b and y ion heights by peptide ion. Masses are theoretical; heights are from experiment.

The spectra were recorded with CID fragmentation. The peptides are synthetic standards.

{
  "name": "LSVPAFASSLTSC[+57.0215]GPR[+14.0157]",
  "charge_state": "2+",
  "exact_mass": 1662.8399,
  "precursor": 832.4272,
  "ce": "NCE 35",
  "masses": [286.1874,343.2088,397.2445,468.2816,503.2395,525.2559,590.2715,598.7900,615.3501,634.3086,682.8350,686.3872,691.3192,732.3692,773.4192,775.8852,804.4033,860.4512,891.4353,973.5353,978.4673,1049.5044,1074.5830,1196.5729,1267.6100,1321.6456,1364.6627,1378.6671,1475.7198],
  "heights": [2,5,4,4,8,1,16,4,2,2,100,3,30,31,3,6,26,2,15,13,29,21,2,10,3,4,12,1,2],
  "assignment": ["y2","y3","b4","b5","y4","y10 2+","y5","y11 2+","b6","y12 2+","y13 2+","b7","y6","y14 2+","b8","y15 2+","y7","b9","y8","b10","y9","y10","b11","y11","y12","b13","y13","b14","b15"]
}

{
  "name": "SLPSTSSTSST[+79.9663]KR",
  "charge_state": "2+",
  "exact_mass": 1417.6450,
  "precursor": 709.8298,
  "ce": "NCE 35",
  "masses": [303.2139,517.7293,561.2454,571.2599,573.2878,609.7717,658.2920,666.3138,759.3397,846.3717,933.4037,1034.4514,1121.4834,1218.5361],
  "heights": [5,3,34,1,1,100,2,2,2,2,4,1,2,4],
  "assignment": ["y2","y9 2+","y10 2+","y4","b6","y11 2+","y5","y12 2+","y6","y7","y8","y9","y10","y11"]
}

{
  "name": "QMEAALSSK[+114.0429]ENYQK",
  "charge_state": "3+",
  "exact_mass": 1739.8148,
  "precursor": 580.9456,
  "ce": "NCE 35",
  "masses": [260.1064,275.1714,276.6425,389.1489,438.2347,460.1860,462.2327,505.7487,531.2231,549.2647,552.2776,595.2795,605.8068,641.3253,644.3073,652.3010,676.8439,681.3203,731.3392,733.8326,741.3652,797.8619,806.8854,818.3713,923.4581,1010.4902,1097.5222,1281.6433],
  "heights": [3,5,1,3,9,1,20,50,11,67,25,2,100,83,7,2,38,30,3,6,66,9,6,2,5,4,3,1],
  "assignment": ["b2","y2","y4 2+","b3","y3","b4","y6 2+","y7 2+","b5","y8 2+","y4","b10 2+","y9 2+","y10 2+","b6","b11 2+","y11 2+","y5","b7","b12 2+","y12 2+","b13 2+","y13 2+","b8","y6","y7","y8","y10"]
}

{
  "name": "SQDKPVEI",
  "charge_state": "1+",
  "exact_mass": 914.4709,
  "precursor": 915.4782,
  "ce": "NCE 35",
  "masses": [331.1248,457.2657,459.2198,556.2725,585.3607,655.3409,700.3876,784.3835],
  "heights": [22,35,26,12,34,39,32,100],
  "assignment": ["b3","y4","b4","b5","y5","b6","y6","b7"]
}